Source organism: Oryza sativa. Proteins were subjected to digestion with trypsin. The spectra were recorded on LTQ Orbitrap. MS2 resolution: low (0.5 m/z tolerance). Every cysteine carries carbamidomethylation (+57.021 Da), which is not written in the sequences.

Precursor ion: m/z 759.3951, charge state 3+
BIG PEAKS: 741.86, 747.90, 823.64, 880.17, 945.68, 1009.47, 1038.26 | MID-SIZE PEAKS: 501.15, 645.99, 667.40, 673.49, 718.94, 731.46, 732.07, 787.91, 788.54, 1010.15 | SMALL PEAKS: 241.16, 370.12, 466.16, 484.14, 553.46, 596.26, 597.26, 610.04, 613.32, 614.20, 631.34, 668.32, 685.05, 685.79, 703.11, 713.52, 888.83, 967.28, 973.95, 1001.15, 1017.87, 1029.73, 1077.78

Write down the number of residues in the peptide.
Residues: 20.

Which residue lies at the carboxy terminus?
Lysine, i.e. K.

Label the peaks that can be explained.
y6: 673.49
y9^2: 553.46
y10^2: 610.04
y12^2: 731.46
y13^2: 787.91
y14^2: 823.64
y15^2: 880.17
y16^2: 945.68
y18^2: 1038.26
b6: 631.34
b3-18: 241.16
b4-17: 370.12
b5-17: 501.15
b6-18: 613.32
b6-17: 614.20
y17^2 or b18^2: 1009.47

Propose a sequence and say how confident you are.
SNGQMLAINEIFERNPTTIK, probability 99%

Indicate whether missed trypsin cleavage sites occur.
The chain stayed uncut after R14, which makes 1.

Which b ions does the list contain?
b6.

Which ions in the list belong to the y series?
y6, y9, y10, y12, y13, y14, y15, y16 and y18.

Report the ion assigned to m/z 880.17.
m/z 880.17 corresponds to y15^2, i.e. the last 15 residues (LAINEIFERNPTTIK), charge 2+.